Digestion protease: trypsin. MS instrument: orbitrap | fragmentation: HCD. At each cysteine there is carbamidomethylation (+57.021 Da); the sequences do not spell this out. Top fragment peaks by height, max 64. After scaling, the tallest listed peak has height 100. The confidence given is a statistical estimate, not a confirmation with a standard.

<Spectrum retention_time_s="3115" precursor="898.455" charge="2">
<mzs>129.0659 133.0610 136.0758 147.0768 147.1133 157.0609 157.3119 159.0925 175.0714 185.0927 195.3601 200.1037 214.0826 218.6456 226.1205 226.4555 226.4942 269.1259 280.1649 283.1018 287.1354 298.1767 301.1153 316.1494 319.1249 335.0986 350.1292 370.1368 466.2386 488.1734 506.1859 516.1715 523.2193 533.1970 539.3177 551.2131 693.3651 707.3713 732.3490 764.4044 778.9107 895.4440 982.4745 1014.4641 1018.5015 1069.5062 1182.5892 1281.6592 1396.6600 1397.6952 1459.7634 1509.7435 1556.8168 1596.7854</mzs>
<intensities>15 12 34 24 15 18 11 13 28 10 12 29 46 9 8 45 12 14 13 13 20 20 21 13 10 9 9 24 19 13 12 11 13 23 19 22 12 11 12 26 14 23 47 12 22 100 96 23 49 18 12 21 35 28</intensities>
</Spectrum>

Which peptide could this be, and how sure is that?
AQSLDVLSSMANIAGYR [firm]

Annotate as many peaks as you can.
[(129.0659, "int AG"), (136.0758, "imm. Y"), (147.0768, "int SS-28"), (157.0609, "int SS-18"), (175.0714, "int SS"), (200.1037, "b2"), (269.1259, "b3-18"), (287.1354, "b3"), (316.1494, "int SLD"), (466.2386, "y4"), (693.3651, "y6"), (764.4044, "y7"), (895.4440, "y8"), (982.4745, "y9"), (1069.5062, "y10"), (1182.5892, "y11"), (1281.6592, "y12"), (1596.7854, "y15")]